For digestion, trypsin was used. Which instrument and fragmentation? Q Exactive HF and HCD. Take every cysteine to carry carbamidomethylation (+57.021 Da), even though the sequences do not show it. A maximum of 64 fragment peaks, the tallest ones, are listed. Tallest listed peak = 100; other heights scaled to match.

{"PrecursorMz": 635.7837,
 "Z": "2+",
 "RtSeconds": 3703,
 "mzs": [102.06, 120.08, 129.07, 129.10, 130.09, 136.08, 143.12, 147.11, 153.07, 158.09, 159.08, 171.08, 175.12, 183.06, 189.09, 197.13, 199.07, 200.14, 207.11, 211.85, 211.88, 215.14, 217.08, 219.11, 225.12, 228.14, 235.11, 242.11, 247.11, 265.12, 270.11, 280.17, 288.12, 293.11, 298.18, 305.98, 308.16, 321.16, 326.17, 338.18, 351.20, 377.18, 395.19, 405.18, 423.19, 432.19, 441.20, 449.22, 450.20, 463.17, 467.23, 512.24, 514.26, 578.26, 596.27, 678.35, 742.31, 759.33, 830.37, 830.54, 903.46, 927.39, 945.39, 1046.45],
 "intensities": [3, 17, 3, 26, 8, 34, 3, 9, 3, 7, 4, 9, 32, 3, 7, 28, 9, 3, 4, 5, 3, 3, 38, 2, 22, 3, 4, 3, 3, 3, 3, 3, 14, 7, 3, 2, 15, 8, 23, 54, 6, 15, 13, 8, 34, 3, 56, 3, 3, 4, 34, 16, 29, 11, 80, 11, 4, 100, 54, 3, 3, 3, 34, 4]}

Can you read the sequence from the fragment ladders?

Precursor at m/z 635.7837 and 2+, hence neutral mass 1269.553 Da.

y ions in order from the C-terminus, measured from water plus a proton (19.018):
y1 175.12: +156.10 = R
y2 338.18: +163.06 = Y
y3 467.23: +129.05 = E
y4 596.27: +129.04 = E
y5 759.33: +163.06 = Y
y6 830.37: +71.04 = A
y7 945.39: +115.02 = D
y8 1046.45: +101.06 = T
Between the last y ion and the whole peptide (MH+): 224.11 = maybe H + S; order not shown

In the b series, reading runs from the N-terminus and begins at a proton (1.007):
b 225.12: +224.11 = an open gap
b 326.17: +101.05 = T
b 441.20: +115.03 = D
b 512.24: +71.04 = A

Result: [224.11]TDAYEEYR, incomplete where a mass is shown.

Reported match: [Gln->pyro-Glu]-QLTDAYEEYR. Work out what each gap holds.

224.11: [Gln->pyro-Glu]-QL, 224.116 by calculation
Total: 1269.551 Da calculated, 1269.553 Da from the precursor.

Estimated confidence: 0.99
Peak annotations:
y1 +R: 175.12
y2 +Y: 338.18
y3 +E: 467.23
y4 +E: 596.27
y5 +Y: 759.33
y6 +A: 830.37
y7 +D: 945.39
y8 +T: 1046.45
b2 +[Gln->pyro-Glu]-QL: 225.12
b3 +T: 326.17
b4 +D: 441.20
b5 +A: 512.24
y1-17: 158.09
y2-17: 321.16
y3-18: 449.22
y4-18: 578.26
y5-17: 742.31
y7-18: 927.39
b2-18: 207.11
b3-18: 308.16
b4-18: 423.19
a2: 197.13
a3: 298.18
internal TD-28: 189.09
internal TD-18: 199.07
internal LT: 215.14
internal TD: 217.08
internal AY: 235.11
internal YE-28: 265.12
internal TDA-18: 270.11
internal TDA: 288.12
internal YE: 293.11
Imm-E: 102.06
Imm-Y: 136.08